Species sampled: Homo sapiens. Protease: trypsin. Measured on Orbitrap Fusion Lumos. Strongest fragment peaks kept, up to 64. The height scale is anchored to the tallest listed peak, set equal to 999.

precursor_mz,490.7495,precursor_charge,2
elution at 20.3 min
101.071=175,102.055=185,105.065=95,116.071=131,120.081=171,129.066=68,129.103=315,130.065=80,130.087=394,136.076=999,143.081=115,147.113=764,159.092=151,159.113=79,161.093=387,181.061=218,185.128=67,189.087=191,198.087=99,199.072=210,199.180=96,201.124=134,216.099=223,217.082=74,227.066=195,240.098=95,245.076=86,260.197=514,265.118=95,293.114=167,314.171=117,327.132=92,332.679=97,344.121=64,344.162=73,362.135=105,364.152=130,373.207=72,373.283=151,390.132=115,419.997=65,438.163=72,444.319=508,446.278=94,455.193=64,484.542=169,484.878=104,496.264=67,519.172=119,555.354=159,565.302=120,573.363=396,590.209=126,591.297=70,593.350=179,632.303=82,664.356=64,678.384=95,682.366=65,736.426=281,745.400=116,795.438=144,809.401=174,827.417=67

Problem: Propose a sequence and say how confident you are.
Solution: {"EDYEALIK": 0.98}

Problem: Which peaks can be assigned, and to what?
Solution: 136.076 Imm-Y | 147.113 y(1) | 260.197 y(2) | 444.319 y(4) | 573.363 y(5) | 130.087 y(1)-NH3 | 129.103 y(1)-H2O | 736.426 y(6) | 227.066 b(2)-H2O | 102.055 a(1) | 293.114 internal YE | 555.354 y(5)-H2O | 373.283 y(3) | 364.152 internal YEA | 590.209 b(5)-H2O | 519.172 b(4)-H2O | 314.171 internal EAL | 390.132 b(3)-H2O | 265.118 internal YE-CO | 245.076 b(2) | 217.082 a(2) | 185.128 internal AL

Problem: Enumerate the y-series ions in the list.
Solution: y1, y2, y3, y4, y5 and y6.

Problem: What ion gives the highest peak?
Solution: The ion at m/z 136.076 is Imm-Y, corresponding to the immonium ion of tyrosine.

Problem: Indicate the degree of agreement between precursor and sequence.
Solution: The deviation from the calculated m/z of 490.7504 is -1.8 ppm.

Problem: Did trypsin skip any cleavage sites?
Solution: None present.